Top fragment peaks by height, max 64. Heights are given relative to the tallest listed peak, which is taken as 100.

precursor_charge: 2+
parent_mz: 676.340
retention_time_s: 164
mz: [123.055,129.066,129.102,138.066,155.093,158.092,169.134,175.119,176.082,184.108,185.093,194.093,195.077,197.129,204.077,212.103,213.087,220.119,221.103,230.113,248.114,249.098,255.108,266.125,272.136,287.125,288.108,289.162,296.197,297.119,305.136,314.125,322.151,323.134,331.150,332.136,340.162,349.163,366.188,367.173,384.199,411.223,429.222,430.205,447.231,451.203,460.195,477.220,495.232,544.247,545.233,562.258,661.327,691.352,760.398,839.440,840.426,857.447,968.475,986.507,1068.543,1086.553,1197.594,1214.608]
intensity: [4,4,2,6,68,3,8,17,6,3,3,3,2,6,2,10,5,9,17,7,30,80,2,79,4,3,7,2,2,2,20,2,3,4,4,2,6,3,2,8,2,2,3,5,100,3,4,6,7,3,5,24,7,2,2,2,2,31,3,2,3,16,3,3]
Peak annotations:
  175.119 y(1) +R
  289.162 y(2) +N
  447.231 y(4) +GT
  562.258 y(5) +N[+0.9840]
  661.327 y(6) +V
  760.398 y(7) +V
  857.447 y(8) +P
  1086.553 y(10) +TQ
  1214.608 y(11) +Q
  266.125 b(2) +HQ
  367.173 b(3) +T
  495.232 b(4) +Q
  691.352 b(6) +PV
  158.092 y(1)-NH3
  272.136 y(2)-NH3
  429.222 y(4)-H2O
  430.205 y(4)-NH3
  544.247 y(5)-H2O
  545.233 y(5)-NH3
  839.440 y(8)-H2O
  840.426 y(8)-NH3
  968.475 y(9)-NH3
  1068.543 y(10)-H2O
  1197.594 y(11)-NH3
  248.114 b(2)-H2O
  249.098 b(2)-NH3
  349.163 b(3)-H2O
  477.220 b(4)-H2O
  169.134 internal-PV-CO
  197.129 internal-PV
  212.103 internal-QT-H2O
  230.113 internal-QT
  296.197 internal-PVV
  411.223 internal-PVVN[+0.9840]
Proposed peptides:
- HQTQPVVN[+0.9840]GTNR: 99%
Chemical formula: C55H90N20O20
Monoisotopic mass: 1350.6640 Da
Intensity explained: 71%
Backbone bonds with an ion: 10 of 11
Neutral mass: 1350.665 Da
Order taken from the database: G9-T10

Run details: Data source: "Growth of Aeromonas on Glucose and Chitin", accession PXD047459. Species listed for the study: Aeromonas bestiarum and Aeromonas rivuli. Sample conditions: strain: DSM 13956; material: culture supernatant (secretome); medium: M9 minimal medium with amorphous chitin 0.5 g/L. Digestion: trypsin. Spectra were acquired by HCD fragmentation; the instrument was Q Exactive HF.